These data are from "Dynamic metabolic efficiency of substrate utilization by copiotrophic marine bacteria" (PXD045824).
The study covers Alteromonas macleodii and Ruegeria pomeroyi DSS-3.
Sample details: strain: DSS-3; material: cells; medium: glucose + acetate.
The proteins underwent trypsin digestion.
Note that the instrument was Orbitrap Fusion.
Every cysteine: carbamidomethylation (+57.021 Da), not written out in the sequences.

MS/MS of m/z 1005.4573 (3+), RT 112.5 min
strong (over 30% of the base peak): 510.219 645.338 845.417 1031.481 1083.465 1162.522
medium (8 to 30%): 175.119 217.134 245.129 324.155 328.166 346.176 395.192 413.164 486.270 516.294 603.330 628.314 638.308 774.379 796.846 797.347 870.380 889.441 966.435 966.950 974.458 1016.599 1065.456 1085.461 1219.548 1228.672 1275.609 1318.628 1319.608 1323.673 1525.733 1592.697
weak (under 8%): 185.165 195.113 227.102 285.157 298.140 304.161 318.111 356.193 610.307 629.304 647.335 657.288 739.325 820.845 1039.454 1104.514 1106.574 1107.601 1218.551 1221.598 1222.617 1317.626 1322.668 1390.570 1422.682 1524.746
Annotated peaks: y_1 175.119, a_2 185.165, internal PP 195.113, internal PE 227.102, internal PEA 298.140, y_2 304.161, internal MGE 318.111, internal PPE 324.155, internal PPEA 395.192, internal PEAD 413.164, internal PPEAD 510.219, y_5-NH3 628.314, y_11-H2O^2 629.304, b_5 638.308, y_5 645.338, internal PPEADF 657.288, b_13^2 739.325, y_6 774.379, b_14^2 796.846, b_14^2 M+1 797.347, y_7 845.417, b_15^2 870.380, y_17^2 966.435, y_8 974.458, y_9 1031.481, b_9-H2O 1065.456, b_9 1083.465, b_19^2 1085.461, y_10 1162.522, y_11 1275.609, y_12 1422.682, b_14 1592.697
ID: VLQCHPSCTPPEADFLMGEAEPMLER
Confidence: firm, 99%
Other contenders: n/a
Chemical formula: C128H200N34O42S4
Calculated mass: 3013.3442 Da
Precursor mass error: +1.9 ppm
Share of listed intensity explained: 70%
Bond coverage: 13 of 25
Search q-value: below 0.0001
Protein's organism: Ruegeria pomeroyi
Stretches of unproven order: V1-H5, P6-T9, P10-A13, P22-L24